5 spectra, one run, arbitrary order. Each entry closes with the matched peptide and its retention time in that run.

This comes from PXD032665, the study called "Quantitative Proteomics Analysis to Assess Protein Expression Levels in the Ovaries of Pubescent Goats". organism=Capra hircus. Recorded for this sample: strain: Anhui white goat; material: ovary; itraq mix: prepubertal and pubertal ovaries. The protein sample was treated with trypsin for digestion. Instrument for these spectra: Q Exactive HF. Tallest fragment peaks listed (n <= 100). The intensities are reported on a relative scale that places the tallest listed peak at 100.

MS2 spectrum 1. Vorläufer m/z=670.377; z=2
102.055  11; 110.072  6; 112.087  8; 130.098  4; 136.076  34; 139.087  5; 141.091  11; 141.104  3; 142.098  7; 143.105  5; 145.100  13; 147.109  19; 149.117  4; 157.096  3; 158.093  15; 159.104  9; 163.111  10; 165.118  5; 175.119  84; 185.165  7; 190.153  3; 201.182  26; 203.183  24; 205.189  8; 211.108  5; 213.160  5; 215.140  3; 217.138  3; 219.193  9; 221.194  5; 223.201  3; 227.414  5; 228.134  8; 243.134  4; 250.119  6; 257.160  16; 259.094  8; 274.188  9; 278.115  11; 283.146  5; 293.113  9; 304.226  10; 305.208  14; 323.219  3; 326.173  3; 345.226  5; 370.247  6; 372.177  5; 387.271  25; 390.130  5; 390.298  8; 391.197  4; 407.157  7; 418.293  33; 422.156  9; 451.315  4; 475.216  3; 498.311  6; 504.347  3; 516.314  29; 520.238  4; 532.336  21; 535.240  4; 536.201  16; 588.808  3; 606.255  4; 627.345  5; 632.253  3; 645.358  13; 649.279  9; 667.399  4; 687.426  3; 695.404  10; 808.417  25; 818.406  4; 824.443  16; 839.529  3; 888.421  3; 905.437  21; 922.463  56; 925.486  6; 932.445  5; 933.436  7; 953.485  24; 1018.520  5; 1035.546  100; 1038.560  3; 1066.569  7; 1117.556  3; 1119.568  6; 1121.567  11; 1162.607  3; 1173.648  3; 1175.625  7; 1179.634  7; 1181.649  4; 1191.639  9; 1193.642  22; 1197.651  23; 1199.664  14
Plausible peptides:
- (+304.21)-INYEELVR (very high, 99%)
Annotated peaks: y1 at 175.119, y2 at 274.188, y3 at 387.271, y4 at 516.314, y5 at 645.358, y6 at 808.417, y7 at 922.463, b1 at 418.293, b2 at 532.336, b3 at 695.404, b4 at 824.443, b5 at 953.485, b6 at 1066.569, y1-NH3 at 158.093, y2-NH3 at 257.160, y3-NH3 at 370.247, y4-H2O at 498.311, y5-H2O at 627.345, y7-NH3 at 905.437, a1 at 390.298, a2 at 504.347, a3 at 667.399, a5 at 925.486, internal-LV-CO at 185.165, internal-LV at 213.160, internal-EL-CO at 215.140, internal-EL at 243.134, internal-NY-CO at 250.119, internal-EE at 259.094, internal-NY at 278.115, internal-YE at 293.113, internal-EEL at 372.177, internal-NYE at 407.157, internal-YEE at 422.156, internal-YEEL at 535.240, internal-NYEE at 536.201, Imm-E at 102.055, Imm-R-NH3 at 112.087, Imm-Y at 136.076
tR = 42.2 min

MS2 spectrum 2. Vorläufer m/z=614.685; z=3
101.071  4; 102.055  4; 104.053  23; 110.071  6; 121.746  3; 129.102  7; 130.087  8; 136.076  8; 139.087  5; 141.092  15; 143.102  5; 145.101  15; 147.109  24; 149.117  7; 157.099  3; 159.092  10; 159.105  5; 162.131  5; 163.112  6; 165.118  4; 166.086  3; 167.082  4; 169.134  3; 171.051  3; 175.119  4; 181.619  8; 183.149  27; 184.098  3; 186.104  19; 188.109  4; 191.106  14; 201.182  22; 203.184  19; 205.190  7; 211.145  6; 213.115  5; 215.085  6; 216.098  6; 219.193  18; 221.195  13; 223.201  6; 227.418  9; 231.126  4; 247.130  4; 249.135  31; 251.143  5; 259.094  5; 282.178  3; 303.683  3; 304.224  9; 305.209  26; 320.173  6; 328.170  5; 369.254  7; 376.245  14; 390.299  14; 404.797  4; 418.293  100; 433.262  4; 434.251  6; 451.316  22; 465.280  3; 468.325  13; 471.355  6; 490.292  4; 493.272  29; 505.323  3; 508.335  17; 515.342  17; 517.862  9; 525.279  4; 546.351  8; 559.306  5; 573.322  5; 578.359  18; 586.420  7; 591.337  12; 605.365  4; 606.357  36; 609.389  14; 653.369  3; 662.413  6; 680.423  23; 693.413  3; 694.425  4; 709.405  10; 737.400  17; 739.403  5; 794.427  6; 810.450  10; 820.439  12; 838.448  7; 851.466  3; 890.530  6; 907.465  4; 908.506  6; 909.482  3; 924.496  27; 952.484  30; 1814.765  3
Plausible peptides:
- (+304.21)-M(+57.02)IMTNPIATGK(+304.21) (high, 90%)
Annotated peaks: y1 at 451.316, y2 at 508.335, y3 at 609.389, y4 at 680.423, b1 at 493.272, b2 at 606.357, b3 at 737.400, b4 at 838.448, b5 at 952.484, y4-H2O at 662.413, b4-H2O at 820.439, a1 at 465.280, a2 at 578.359, a3 at 709.405, a4 at 810.450, a5 at 924.496, internal-PIA at 282.178, Imm-M at 104.053
tR = 43.2 min

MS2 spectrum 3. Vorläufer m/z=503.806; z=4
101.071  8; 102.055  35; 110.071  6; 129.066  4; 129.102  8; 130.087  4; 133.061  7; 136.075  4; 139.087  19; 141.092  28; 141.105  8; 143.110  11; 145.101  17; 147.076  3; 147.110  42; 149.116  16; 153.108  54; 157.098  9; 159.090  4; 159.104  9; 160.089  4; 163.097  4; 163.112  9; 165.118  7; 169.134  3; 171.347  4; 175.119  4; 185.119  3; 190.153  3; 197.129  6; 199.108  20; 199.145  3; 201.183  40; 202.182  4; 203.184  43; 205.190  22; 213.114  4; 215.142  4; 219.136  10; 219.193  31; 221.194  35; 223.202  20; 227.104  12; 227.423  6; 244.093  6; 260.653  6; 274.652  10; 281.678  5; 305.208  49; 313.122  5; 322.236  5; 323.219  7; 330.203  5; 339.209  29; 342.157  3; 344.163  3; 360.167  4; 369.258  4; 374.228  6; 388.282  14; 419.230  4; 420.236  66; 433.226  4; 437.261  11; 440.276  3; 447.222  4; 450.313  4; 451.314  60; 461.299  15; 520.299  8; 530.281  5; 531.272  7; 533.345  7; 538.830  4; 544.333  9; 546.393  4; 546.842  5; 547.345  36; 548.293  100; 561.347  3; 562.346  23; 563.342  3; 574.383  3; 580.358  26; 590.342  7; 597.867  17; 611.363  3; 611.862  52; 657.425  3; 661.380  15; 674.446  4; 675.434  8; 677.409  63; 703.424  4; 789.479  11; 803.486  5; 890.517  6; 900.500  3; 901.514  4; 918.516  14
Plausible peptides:
- (+304.21)-N(+0.98)QLK(+304.21)ELPEK(+304.21) (very high, 99%)
Annotated peaks: y1 at 451.314, y2 at 580.358, y3 at 677.409, y3(2+) at 339.209, b1 at 420.236, b2 at 548.293, b3 at 661.380, b4(2+) at 547.345, b5(2+) at 611.862, y2-H2O at 562.346, y2-H2O(2+) at 281.678, y3-H2O(2+) at 330.203, y5-H2O at 901.514, b2-H2O at 530.281, b2-NH3 at 531.272, b4-NH3(2+) at 538.830, a2 at 520.299, internal-QLK(+304.21) at 674.446, internal-LK(+304.21)E at 675.434, internal-QLK(+304.21)E at 803.486, Imm-Q at 101.071, Imm-E at 102.055, whole tag at 305.208
tR = 32.3 min

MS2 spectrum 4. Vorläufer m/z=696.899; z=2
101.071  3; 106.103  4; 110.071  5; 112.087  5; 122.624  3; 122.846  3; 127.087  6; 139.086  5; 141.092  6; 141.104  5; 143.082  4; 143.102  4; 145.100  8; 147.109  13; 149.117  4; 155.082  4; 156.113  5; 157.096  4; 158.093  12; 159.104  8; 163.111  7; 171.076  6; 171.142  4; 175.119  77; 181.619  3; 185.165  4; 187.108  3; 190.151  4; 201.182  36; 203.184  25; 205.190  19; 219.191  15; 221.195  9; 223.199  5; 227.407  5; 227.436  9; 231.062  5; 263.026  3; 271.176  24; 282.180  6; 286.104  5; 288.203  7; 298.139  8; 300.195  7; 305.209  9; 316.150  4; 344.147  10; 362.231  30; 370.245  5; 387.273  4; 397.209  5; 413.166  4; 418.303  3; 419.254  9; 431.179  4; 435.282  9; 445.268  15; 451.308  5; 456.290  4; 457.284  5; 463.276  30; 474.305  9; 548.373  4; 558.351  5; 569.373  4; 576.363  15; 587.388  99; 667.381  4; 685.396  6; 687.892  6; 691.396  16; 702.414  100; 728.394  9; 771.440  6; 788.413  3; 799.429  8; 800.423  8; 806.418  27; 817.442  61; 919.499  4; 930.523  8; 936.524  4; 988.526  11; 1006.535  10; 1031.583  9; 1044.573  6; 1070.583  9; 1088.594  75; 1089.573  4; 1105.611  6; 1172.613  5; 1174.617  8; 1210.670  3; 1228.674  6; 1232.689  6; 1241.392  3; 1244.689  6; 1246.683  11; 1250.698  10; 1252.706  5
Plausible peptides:
- (+304.21)-GTIN(+0.98)DISVLR (very high, 99%)
Annotated peaks: y1 at 175.119, y2 at 288.203, y3 at 387.273, y4 at 474.305, y5 at 587.388, y6 at 702.414, y7 at 817.442, y8 at 930.523, y9 at 1031.583, b1 at 362.231, b2 at 463.276, b3 at 576.363, b4 at 691.396, b5 at 806.418, b6 at 919.499, b7 at 1006.535, b8 at 1105.611, y1-NH3 at 158.093, y2-NH3 at 271.176, y3-NH3 at 370.245, y4-H2O at 456.290, y4-NH3 at 457.284, y5-H2O at 569.373, y6-NH3 at 685.396, y7-H2O at 799.429, y7-NH3 at 800.423, b2-H2O at 445.268, b3-H2O at 558.351, b5-H2O at 788.413, b7-H2O at 988.526, b8-NH3 at 1088.594, a2 at 435.282, a3 at 548.373, prec-H2O(2+) at 687.892, internal-SV at 187.108, internal-N(+0.98)D at 231.062, internal-DIS-H2O at 298.139, internal-DIS at 316.150, internal-IN(+0.98)D at 344.147, internal-N(+0.98)DIS at 431.179, Imm-R-NH3 at 112.087
tR = 40.8 min

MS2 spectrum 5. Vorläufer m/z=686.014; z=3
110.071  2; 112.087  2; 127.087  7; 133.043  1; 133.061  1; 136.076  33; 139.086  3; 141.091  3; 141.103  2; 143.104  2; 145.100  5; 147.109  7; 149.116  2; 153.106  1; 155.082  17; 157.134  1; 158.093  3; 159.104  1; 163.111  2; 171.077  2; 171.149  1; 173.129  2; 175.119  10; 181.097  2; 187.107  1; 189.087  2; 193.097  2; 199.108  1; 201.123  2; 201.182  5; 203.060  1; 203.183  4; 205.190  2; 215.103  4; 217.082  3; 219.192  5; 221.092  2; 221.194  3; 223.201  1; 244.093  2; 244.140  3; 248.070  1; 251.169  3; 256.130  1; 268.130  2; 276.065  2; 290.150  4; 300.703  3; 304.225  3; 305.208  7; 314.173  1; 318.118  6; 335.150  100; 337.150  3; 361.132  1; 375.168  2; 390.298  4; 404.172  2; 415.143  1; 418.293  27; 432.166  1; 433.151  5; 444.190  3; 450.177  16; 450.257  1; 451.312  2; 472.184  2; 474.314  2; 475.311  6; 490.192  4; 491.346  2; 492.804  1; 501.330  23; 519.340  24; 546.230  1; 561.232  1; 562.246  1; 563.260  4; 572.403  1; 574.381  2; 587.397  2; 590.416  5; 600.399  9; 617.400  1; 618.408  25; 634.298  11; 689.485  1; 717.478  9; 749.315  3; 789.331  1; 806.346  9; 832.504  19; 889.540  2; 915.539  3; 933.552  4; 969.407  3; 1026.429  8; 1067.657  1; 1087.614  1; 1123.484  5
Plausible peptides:
- (+304.21)-LTVVDTPGYGDAIN(+0.98)C(+57.02)R (very high, 99%)
Annotated peaks: y1 at 175.119, y2 at 335.150, y3 at 450.177, y4 at 563.260, y5 at 634.298, y6 at 749.315, y6(2+) at 375.168, y7 at 806.346, y8 at 969.407, y9 at 1026.429, y10 at 1123.484, y10(2+) at 562.246, b1 at 418.293, b2 at 519.340, b3 at 618.408, b4 at 717.478, b5 at 832.504, b6 at 933.552, b8 at 1087.614, y1-NH3 at 158.093, y2-NH3 at 318.118, y3-H2O at 432.166, y3-NH3 at 433.151, y3-NH3(2+) at 217.082, y4-NH3 at 546.230, y7-NH3 at 789.331, b2-H2O at 501.330, b3-H2O at 600.399, b6-H2O at 915.539, a1 at 390.298, a2 at 491.346, a3 at 590.416, a4 at 689.485, internal-PG-CO at 127.087, internal-PG at 155.082, internal-TV-CO at 173.129, internal-TP-H2O at 181.097, internal-VD-CO at 187.107, internal-GY-CO at 193.097, internal-TP at 199.108, internal-TV at 201.123, internal-VD at 215.103, internal-GY at 221.092, internal-GDA at 244.093, internal-N(+0.98)C(+57.02)-CO at 248.070, internal-TPG at 256.130, internal-N(+0.98)C(+57.02) at 276.065, internal-VVD at 314.173, internal-PGYGD at 490.192, internal-PGYGDA at 561.232, Imm-R-NH3 at 112.087, Imm-C(cam) at 133.043, Imm-Y at 136.076
tR = 43.6 min